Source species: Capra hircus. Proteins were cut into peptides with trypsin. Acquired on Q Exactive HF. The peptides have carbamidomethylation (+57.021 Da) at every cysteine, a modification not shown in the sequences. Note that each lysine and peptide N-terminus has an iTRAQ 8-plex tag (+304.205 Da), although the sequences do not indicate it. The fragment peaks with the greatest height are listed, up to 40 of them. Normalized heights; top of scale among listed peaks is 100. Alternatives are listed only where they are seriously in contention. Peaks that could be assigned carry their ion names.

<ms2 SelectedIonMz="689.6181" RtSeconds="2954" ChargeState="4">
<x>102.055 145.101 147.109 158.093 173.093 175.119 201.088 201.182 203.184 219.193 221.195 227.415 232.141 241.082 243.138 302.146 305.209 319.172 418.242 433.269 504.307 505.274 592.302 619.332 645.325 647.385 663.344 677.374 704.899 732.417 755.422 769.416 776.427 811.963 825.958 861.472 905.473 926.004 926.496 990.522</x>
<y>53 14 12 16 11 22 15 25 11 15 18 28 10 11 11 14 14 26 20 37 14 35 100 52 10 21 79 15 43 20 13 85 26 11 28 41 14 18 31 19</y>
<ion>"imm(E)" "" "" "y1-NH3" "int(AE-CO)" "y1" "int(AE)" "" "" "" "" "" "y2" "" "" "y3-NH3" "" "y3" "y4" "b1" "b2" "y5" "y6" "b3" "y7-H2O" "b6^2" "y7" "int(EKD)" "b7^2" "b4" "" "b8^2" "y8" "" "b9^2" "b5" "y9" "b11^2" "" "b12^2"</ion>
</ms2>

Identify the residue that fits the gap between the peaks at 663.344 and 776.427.
Observed 113.083, residue mass 113.084, matched to leucine or isoleucine (L/I).

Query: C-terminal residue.
Arginine (R).

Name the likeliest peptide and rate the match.
QADLEKDELAEELASSVSGR 99%